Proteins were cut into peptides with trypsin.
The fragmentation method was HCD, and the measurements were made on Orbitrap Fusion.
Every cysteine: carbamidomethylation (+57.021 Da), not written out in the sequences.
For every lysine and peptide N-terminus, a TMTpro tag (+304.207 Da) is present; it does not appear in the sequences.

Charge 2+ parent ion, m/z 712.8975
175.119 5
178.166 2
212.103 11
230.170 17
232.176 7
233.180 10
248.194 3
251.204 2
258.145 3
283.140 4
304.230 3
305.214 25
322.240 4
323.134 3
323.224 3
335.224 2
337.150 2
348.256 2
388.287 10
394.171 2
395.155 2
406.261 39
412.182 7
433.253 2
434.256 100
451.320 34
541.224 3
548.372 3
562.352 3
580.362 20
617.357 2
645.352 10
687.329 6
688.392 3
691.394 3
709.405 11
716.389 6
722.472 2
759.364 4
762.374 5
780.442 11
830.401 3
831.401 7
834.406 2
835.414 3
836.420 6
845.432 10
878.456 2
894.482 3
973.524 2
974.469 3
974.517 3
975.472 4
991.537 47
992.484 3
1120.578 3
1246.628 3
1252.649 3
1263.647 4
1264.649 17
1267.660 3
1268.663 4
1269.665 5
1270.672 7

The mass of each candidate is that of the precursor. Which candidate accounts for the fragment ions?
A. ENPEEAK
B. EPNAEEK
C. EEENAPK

It is B, EPNAEEK.

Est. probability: 99%
Fragment annotation:
ion	m/z
y1 +K	451.320
y2 +E	580.362
y3 +E	709.405
y4 +A	780.442
y5 +N	894.482
y6 +P	991.537
b1 +E	434.256
b3 +PN	645.352
b4 +A	716.389
b5 +E	845.432
b6 +E	974.469
y2-H2O	562.352
y3-H2O	691.394
y6-H2O	973.524
y6-NH3	974.517
a1	406.261
a3	617.357
a4	688.392
PN internal	212.103
PNA internal	283.140
PNAE internal	412.182
PNAEE internal	541.224
whole tag	305.214